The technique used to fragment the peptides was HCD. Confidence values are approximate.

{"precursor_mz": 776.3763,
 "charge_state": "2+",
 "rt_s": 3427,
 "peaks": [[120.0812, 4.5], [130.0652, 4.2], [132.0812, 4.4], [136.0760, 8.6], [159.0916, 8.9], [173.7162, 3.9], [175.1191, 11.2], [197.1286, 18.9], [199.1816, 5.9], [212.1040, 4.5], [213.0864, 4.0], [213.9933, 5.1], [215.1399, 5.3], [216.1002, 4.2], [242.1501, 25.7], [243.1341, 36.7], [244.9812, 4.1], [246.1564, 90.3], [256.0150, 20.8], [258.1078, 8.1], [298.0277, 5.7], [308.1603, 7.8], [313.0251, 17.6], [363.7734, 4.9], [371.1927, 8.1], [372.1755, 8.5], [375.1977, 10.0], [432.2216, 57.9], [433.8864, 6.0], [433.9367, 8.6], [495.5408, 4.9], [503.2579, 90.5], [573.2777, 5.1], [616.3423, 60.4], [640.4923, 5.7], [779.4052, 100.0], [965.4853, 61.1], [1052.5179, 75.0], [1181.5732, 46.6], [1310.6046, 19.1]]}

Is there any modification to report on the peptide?
No modification to report.

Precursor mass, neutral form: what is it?
The expression (m/z − 1.00728) × 2 evaluates to 1550.738 Da.

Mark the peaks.
y1 +R (175.1191); y2 +A (246.1564); y3 +E (375.1977); y4 +G (432.2216); y5 +A (503.2579); y6 +L (616.3423); y7 +Y (779.4052); y8 +W (965.4853); y9 +S (1052.5179); y11 +EE (1310.6046); b3 +GAL (242.1501); b4 +E (371.1927); int(LE-28) (215.1399); int(LE) (243.1341); int(AGE) (258.1078); int(LEE) (372.1755); imm Y (136.0760); imm W (159.0916)

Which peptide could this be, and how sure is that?
  GALEESWYLAGEAR [0.99]

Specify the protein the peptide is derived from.
Phenylethanolamine N-methyltransferase (PNMT, P11086), residues 215 to 228.

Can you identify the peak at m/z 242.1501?
m/z 242.1501 corresponds to b3, i.e. the first 3 residues (GAL), charge 1+.